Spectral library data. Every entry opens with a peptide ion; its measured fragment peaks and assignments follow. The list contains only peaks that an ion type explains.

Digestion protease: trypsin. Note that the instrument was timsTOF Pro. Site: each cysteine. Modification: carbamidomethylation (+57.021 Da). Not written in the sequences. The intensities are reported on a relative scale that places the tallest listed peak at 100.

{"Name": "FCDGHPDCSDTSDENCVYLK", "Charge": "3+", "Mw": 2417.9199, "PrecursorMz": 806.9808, "ions": [[308.107,11,"b2+"],[589.216,28,"a5+"],[596.191,53,"b10++"],[617.209,68,"b5+"],[646.718,29,"b11++"],[681.231,30,"b12-H2O++"],[682.359,9,"y5+"],[738.745,12,"b13-H2O++"],[796.398,46,"y6+"],[812.267,21,"b14++"],[869.291,13,"b15++"],[901.865,29,"y15++"],[925.443,23,"y7+"],[989.325,12,"b8+"],[990.318,12,"b17-NH3++"],[1040.470,45,"y8+"],[1127.501,40,"y9+"],[1191.376,65,"b10+"],[1228.561,12,"y10+"],[1292.428,60,"b11+"],[1494.494,26,"b13+"],[2093.805,12,"y18-H2O+"],[2111.828,62,"y18+"],[2271.855,25,"y19+"],[2418.924,100,"precursor+"]]}
Match probability: 99%